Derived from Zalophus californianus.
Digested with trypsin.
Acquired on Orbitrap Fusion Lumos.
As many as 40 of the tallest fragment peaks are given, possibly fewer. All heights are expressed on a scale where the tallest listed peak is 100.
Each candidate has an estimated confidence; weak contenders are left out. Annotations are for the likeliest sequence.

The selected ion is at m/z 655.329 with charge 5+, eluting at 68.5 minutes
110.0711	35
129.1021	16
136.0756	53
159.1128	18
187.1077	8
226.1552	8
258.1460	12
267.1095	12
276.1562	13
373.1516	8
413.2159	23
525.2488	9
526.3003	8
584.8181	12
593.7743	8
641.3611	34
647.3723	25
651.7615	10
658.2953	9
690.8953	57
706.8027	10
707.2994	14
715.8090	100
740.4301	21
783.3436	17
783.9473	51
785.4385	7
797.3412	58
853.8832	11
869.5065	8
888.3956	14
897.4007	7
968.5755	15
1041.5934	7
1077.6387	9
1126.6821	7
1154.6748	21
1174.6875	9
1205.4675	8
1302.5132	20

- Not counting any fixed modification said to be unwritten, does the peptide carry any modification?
  Yes. To report: carbamidomethylation on C9 and carbamidomethylation on C22.

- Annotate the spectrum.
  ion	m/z
y2	276.16
y3	413.22
y4	526.30
y9²⁺	584.82
y10²⁺	641.36
y11²⁺	690.90
y12²⁺	740.43
y13²⁺	783.95
b2	226.16
b10²⁺	593.77
b11²⁺	658.30
b12²⁺	715.81
b13²⁺	797.34
b14²⁺	853.88
b15²⁺	897.40
y1-H2O	129.10
y2-H2O	258.15
b12-H2O²⁺	706.80
b12-NH3²⁺	707.30
b15-H2O²⁺	888.40
int(SV-CO)	159.11
int(SV)	187.11
int(HE)	267.11
H immonium	110.07
Y immonium	136.08

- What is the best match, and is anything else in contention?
  KPESERMPC[Carbamidomethyl]AEDYLSVVLNRLC[Carbamidomethyl]VLHEK
Confidence: confident, 99%
Lower-ranked matches: none

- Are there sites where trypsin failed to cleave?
  Missed cleavage count: 2; located after R6 and R20.

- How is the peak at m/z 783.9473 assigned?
  For m/z 783.9473, the assignment is y13²⁺: the last 13 residues (SVVLNRLCVLHEK), charge 2+.

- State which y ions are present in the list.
  y2, y3, y4, y9, y10, y11, y12 and y13.

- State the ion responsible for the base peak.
  You are looking at b12²⁺ at m/z 715.8090, which corresponds to the first 12 residues (KPESERMPCAED), charge 2+.